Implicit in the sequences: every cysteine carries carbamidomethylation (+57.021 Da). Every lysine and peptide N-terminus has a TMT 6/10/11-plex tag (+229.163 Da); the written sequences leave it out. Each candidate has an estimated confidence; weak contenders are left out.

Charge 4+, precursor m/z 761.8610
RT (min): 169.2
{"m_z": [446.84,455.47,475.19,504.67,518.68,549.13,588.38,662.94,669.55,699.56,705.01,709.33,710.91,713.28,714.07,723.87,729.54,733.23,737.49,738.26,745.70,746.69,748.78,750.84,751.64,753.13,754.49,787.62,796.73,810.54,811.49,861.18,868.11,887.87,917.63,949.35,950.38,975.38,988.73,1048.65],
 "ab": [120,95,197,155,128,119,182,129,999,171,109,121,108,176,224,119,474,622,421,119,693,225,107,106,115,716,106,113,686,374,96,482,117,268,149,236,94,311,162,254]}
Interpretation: GMYDGPVFDLTTT(ph)PKGGT(ph)PAGSTR
Probability: 0.50
Alternatives: GMYDGPVFDLTTTPKGGT(ph)PAGS(ph)TR, probability 0.10; GMYDGPVFDLTTTPKGGT(ph)PAGST(ph)R, probability 0.05; GMYDGPVFDLTT(ph)TPKGGT(ph)PAGSTR, probability 0.05
Observed mass: 3043.415 Da
Explained peaks, assuming the first: y11²⁺ 669.55, b5 753.13, y14²⁺ 861.18, precursor-H3PO4⁴⁺ 737.49, y13²⁺ 810.54, y16²⁺ 975.38, y17²⁺ 1048.65, b7 949.35, y6 588.38, y15²⁺ 917.63, y12-H3PO4²⁺ 710.91, b7 13C 950.38

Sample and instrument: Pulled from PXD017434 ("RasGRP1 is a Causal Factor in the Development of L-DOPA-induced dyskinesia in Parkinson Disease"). The sample was prepared from Mus musculus. Digestion: trypsin. The spectra come from Orbitrap Fusion, and fragmentation was by CID. Fragment tolerance: 0.5 m/z.